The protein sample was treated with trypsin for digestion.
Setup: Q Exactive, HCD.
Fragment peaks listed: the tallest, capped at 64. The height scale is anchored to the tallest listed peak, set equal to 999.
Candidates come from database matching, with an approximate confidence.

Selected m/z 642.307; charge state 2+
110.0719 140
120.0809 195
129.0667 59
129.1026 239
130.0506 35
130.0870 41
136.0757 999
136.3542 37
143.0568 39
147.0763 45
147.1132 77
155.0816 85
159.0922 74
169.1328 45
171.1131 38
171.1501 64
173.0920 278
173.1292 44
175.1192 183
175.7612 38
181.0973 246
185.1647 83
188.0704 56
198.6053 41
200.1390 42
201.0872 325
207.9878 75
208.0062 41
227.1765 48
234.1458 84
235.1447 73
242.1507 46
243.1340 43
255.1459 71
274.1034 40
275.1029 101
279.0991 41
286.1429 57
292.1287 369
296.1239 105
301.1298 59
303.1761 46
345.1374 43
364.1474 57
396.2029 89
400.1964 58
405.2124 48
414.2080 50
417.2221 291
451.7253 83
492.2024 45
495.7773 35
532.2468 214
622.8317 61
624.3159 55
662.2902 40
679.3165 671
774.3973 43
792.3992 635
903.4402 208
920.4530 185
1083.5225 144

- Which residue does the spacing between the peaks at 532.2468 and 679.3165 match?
  Subtraction gives 147.0697, which matches the residue mass of phenylalanine (F) (147.0684).

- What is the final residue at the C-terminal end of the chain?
  Residue: arginine (R).

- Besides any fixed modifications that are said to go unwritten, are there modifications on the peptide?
  Modifications to report: none.

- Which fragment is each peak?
  y1 +R = 175.1192; y2 +Q = 303.1761; y3 +N = 417.2221; y4 +D = 532.2468; y5 +F = 679.3165; y6 +L = 792.3992; y7 +Q = 920.4530; y8 +Y = 1083.5225; b2 +AE = 201.0872; b3 +Y = 364.1474; b4 +Q = 492.2024; y3-17 = 400.1964; y5-17 = 662.2902; y6-18 = 774.3973; y7-17 = 903.4402; y7-18^2+ = 451.7253; a2 = 173.0920; int QL = 242.1507; int YQ = 292.1287; int YQL = 405.2124; immonium F = 120.0809; immonium Y = 136.0757

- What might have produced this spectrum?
  #1 AEYQLFDNQR (confident)

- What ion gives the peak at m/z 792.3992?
  That's y6 at m/z 792.3992, in other words the last 6 residues (LFDNQR), charge 1+.

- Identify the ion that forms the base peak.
  For m/z 136.0757, the assignment is immonium Y: the immonium ion of tyrosine.

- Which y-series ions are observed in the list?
  y1, y2, y3, y4, y5, y6, y7 and y8.

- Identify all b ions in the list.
  b2, b3 and b4.